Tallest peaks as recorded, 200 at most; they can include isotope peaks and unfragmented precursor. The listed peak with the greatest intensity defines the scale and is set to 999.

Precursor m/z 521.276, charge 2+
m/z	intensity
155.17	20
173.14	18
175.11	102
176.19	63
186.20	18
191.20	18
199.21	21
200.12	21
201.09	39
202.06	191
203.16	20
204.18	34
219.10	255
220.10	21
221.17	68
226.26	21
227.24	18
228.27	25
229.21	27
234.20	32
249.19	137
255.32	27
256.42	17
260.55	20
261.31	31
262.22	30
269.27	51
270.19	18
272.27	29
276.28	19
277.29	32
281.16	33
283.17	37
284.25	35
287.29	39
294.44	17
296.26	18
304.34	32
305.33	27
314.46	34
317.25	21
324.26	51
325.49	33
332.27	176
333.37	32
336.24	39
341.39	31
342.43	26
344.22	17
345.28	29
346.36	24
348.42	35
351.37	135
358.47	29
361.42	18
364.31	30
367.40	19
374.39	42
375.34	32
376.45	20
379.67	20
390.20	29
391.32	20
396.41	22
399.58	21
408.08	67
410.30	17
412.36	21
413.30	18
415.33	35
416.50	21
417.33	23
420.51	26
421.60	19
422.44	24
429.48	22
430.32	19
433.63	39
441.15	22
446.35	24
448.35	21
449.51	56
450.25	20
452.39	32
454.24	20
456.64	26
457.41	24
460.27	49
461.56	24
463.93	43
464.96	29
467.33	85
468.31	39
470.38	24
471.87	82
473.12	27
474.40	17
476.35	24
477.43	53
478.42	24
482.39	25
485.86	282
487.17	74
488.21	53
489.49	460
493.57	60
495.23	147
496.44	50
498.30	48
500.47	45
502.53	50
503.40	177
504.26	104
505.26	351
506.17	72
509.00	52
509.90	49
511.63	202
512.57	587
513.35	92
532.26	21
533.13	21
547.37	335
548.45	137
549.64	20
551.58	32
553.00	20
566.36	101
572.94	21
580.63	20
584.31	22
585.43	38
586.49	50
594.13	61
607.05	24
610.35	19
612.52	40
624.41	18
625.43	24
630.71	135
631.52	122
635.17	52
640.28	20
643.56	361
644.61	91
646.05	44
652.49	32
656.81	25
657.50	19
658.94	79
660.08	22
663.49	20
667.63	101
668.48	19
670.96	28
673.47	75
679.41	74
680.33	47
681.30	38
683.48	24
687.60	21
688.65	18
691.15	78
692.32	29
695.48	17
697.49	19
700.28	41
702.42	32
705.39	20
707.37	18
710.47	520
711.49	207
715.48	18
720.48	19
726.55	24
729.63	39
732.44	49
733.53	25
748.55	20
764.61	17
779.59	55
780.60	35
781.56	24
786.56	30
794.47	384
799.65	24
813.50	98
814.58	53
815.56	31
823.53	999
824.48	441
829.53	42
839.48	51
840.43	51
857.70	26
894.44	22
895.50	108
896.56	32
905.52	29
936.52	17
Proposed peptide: AM[Oxidation]LYPVGFK
Confidence: 98%
PTMs: oxidation on M2
Calculated mass: 1040.5365 Da
Share of listed intensity explained: 36%
Cleavages seen: 6 of 8
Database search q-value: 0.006
Fragment annotation:
- y3, 351.37
- y5, 547.37
- y6, 710.47
- y7, 823.53
- y8^2, 485.86
- b2, 219.10
- b3, 332.27
- b4, 495.23
- b8, 895.50
- b2-18, 201.09
- b2-17, 202.06
- a4, 467.33
- parent-18^2, 512.57
- y5+i, 548.45
- y6+i, 711.49
- y7+i, 824.48
- b8+i, 896.56

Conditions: The study covers Bathymodiolus thermophilus and Bathymodiolus azoricus. Sample conditions: material: gill tissue. Digestion protease: trypsin. Low-resolution MS/MS; allow 0.5 m/z on fragment masses.